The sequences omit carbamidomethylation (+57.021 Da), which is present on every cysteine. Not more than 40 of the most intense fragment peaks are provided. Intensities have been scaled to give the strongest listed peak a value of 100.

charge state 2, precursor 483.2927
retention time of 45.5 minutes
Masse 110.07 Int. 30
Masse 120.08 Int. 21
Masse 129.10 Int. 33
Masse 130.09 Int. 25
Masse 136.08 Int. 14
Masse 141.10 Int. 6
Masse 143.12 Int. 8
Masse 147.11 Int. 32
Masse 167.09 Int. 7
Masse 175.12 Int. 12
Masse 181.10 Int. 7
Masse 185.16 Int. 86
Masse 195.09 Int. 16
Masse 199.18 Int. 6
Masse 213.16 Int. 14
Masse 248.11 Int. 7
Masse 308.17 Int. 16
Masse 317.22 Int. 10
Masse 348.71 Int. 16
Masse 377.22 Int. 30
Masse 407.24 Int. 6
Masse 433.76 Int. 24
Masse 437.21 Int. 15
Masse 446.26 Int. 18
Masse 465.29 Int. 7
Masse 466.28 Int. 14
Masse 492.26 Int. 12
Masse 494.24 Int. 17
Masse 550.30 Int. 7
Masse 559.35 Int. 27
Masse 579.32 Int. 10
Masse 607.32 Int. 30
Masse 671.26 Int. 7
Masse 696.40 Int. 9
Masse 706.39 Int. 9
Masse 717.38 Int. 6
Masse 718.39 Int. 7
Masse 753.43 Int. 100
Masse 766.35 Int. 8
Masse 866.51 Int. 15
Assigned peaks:
110.07 → Imm-H
129.10 → y1-H2O
130.09 → y1-NH3
147.11 → y1
167.09 → int. GH-CO
185.16 → a2
195.09 → int. GH
213.16 → b2
308.17 → int. IGH
317.22 → y3
348.71 → y6(2+)
377.22 → y7(2+)
407.24 → b4
433.76 → y8(2+)
437.21 → int. GHLE
446.26 → y4
559.35 → y5
696.40 → y6
706.39 → b7
753.43 → y7
866.51 → y8
First choice: VIGHLEGIK, secure, 99%
Modified residues: none
Monoisotopic mass: 964.5706 Da
Precursor mass error: +0.3 ppm
Intensity explained: 72%
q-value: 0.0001
Protein match: Metal-sensing transcriptional repressor (GQ588_14295, A0A857DP21)
Organism: Dehalobacter restrictus
Measured neutral mass: 964.571 Da

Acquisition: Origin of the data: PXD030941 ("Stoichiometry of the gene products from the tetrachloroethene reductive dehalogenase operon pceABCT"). The sample material stems from Dehalobacter restrictus. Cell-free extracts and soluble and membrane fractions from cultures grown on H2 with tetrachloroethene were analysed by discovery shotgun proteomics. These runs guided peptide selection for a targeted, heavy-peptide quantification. Peptides were produced with trypsin as the protease. The measurements used Orbitrap Exploris 480 as the mass spectrometer and HCD for fragmentation.